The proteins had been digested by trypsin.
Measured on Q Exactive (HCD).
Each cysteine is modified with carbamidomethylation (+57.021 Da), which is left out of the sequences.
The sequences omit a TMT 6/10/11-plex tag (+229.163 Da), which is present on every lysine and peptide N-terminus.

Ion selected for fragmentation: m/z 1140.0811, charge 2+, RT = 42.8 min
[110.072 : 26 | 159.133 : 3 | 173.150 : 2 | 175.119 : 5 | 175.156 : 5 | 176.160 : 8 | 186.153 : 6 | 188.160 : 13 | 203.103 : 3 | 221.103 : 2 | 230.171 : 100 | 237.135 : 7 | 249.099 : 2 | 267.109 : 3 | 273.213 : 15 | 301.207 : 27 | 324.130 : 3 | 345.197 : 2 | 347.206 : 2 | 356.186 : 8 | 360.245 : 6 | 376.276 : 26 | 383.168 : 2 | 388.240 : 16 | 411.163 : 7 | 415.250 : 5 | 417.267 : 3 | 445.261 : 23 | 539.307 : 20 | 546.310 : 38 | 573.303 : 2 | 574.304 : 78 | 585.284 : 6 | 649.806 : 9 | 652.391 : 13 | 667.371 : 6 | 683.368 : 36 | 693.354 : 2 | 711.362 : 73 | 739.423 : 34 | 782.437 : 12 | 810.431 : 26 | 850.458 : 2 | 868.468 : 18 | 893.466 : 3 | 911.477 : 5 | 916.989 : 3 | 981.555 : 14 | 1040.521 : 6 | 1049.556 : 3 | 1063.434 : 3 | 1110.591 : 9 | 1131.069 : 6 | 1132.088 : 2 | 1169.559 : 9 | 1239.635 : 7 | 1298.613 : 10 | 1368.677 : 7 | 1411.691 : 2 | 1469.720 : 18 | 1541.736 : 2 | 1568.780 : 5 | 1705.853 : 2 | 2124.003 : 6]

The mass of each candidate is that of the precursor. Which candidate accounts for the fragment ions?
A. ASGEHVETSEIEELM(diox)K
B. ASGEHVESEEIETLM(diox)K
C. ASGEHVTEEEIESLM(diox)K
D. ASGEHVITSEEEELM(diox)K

Answer C: ASGEHVTEEEIESLM(diox)K.

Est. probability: 90%
Fragment annotation: 110.072: immonium H; 230.171: whole tag; 237.135: int(HV); 249.099: int(EH-H2O); 267.109: int(EH); 273.213: a1; 301.207: b1; 324.130: int(GEH); 360.245: a2; 376.276: y1; 388.240: b2; 411.163: int(SGEH); 417.267: a3; 445.261: b3; 539.307: y2; 546.310: a4; 574.304: b4; 585.284: b9++; 649.806: b10++; 652.391: y3; 683.368: a5; 693.354: b5-H2O; 711.362: b5; 739.423: y4; 782.437: a6; 810.431: b6; 850.458: y5-H2O; 868.468: y5; 893.466: b7-H2O; 911.477: b7; 981.555: y6; 1040.521: b8; 1110.591: y7; 1131.069: p-H2O++; 1169.559: b9; 1239.635: y8; 1298.613: b10; 1368.677: y9; 1411.691: b11; 1469.720: y10; 1568.780: y11; 1705.853: y12